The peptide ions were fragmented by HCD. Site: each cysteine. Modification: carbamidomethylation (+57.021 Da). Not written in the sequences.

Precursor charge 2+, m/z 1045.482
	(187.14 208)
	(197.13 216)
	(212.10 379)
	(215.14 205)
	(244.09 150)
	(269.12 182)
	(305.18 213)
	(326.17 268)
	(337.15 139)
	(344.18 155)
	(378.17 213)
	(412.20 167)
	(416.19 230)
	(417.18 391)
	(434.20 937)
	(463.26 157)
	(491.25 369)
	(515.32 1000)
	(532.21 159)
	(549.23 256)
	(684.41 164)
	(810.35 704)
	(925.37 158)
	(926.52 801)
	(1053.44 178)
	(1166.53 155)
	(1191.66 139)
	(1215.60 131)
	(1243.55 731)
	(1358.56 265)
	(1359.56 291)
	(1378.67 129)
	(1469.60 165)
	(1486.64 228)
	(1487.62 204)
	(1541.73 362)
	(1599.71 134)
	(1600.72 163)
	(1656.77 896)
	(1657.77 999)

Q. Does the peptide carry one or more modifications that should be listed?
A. No.

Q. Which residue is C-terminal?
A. Phenylalanine (F)

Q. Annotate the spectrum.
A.
337.15: y3
434.20: y4
549.23: y5
1243.55: y10
1358.56: y11
1486.64: y12
1599.71: y13
215.14: b2
344.18: b3
491.25: b4
1215.60: b10
1378.67: b11
1541.73: b12
1656.77: b13
416.19: y4-H2O
417.18: y4-NH3
532.21: y5-NH3
1469.60: y12-NH3
197.13: b2-H2O
326.17: b3-H2O
187.14: a2
463.26: a4
212.10: internal PN
244.09: internal QD
269.12: internal PNG
378.17: internal TEF
810.35: internal PDRYYD
1359.56: y11 isotope
1600.72: y13 isotope
1657.77: b13 isotope

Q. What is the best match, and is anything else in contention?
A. LTEFLQDPDRYYDPNGF
Estimated confidence: 99%
Close rivals: none in contention

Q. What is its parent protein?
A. Galactosylceramide sulfotransferase (GAL3ST1, Q99999), residues 193 to 209.

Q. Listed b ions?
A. b2, b3, b4, b10, b11, b12 and b13.

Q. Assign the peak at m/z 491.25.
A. Assignment for m/z 491.25: b4, i.e. the first 4 residues (LTEF), charge 1+.